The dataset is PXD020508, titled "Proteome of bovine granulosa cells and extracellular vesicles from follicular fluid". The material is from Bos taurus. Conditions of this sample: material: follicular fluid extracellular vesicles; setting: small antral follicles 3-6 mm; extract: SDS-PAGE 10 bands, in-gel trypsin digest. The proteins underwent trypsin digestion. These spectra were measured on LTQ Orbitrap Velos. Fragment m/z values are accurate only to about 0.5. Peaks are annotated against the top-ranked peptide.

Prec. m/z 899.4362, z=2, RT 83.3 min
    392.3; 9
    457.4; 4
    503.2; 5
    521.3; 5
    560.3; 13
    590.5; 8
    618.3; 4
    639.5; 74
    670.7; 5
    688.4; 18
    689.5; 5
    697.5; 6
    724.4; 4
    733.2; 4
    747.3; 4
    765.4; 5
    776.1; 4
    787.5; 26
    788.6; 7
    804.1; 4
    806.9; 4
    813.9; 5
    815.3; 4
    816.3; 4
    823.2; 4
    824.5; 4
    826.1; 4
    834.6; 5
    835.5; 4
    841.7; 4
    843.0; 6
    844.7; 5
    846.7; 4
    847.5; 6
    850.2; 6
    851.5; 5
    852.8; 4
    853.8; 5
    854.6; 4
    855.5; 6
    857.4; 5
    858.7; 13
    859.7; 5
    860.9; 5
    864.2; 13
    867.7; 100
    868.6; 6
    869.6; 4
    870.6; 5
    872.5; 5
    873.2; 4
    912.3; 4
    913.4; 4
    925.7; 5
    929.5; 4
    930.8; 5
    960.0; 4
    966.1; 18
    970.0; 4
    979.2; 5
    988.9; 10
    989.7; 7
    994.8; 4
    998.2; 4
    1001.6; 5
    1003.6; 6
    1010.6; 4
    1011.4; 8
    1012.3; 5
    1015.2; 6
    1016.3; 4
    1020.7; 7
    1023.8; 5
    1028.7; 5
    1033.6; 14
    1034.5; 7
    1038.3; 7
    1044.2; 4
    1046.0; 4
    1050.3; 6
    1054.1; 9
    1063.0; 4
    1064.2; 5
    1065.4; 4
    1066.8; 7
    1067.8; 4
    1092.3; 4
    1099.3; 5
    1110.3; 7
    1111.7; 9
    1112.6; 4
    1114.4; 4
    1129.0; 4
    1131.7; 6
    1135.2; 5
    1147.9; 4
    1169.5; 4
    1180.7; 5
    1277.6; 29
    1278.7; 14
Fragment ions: y4 503.2 | y5 560.3 | y6 688.4 | y7 787.5 | y9 1033.6 | y10 1180.7 | y11 1277.6 | y11(2+) 639.5 | b7 912.3 | b8 1011.4 | b9 1110.3 | b6-18 747.3 | y6+i 689.5 | y7+i 788.6 | b8+i 1012.3 | y9+i 1034.5 | y11+i 1278.7
Candidates: {"[+42.0106]-SM[+15.9949]EDPFFVVKGEVQK": "secure"}
Modifications: acetylation on the N-terminus and oxidation on M2; Formula: C81H124N18O26S; Calculated mass: 1796.8655 Da; Precursor error: -4.2 ppm; Matched intensity: 31%; Protein match: STX6 protein (STX6, A2VE18); Position in protein: 2-16; Species: Bos taurus; Observed mass: 1796.858 Da